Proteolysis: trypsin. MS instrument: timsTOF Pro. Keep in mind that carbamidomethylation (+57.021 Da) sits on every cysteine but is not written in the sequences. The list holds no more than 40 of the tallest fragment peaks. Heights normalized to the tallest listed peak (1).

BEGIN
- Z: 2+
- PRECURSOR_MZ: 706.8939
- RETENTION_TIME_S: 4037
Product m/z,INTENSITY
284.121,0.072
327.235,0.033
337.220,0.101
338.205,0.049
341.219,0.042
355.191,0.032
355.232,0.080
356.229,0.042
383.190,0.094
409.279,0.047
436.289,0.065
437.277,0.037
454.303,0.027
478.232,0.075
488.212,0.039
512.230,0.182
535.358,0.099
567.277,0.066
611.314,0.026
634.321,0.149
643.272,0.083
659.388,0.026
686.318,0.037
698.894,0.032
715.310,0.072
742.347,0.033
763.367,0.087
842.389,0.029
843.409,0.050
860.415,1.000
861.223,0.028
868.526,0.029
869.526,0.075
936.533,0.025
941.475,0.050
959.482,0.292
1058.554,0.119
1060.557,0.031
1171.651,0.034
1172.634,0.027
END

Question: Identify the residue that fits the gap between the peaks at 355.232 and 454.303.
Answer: The gap is 99.071, which matches valine (V), residue mass 99.068.

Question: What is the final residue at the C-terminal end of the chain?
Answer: K, lysine.

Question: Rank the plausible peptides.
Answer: QLLVVPEGVEMAK, 99%

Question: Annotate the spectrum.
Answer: 327.235 -> a3; 337.220 -> b3-H2O; 338.205 -> b3-NH3; 355.232 -> b3; 383.190 -> VPEG internal; 409.279 -> LVVP internal; 436.289 -> b4-H2O; 437.277 -> b4-NH3; 454.303 -> b4; 478.232 -> y4; 535.358 -> b5-H2O; 634.321 -> y6; 643.272 -> PEGVEM internal; 763.367 -> y7; 860.415 -> y8; 941.475 -> y9-H2O; 959.482 -> y9; 1058.554 -> y10; 1171.651 -> y11

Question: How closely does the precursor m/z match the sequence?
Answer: Since the calculated m/z is 706.8945, the error works out to -0.9 ppm.

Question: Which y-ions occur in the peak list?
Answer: y4, y6, y7, y8, y9, y10 and y11.

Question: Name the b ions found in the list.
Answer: b3 and b4.

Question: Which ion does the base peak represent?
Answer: The peak at m/z 860.415 is y8: the last 8 residues (PEGVEMAK), charge 1+.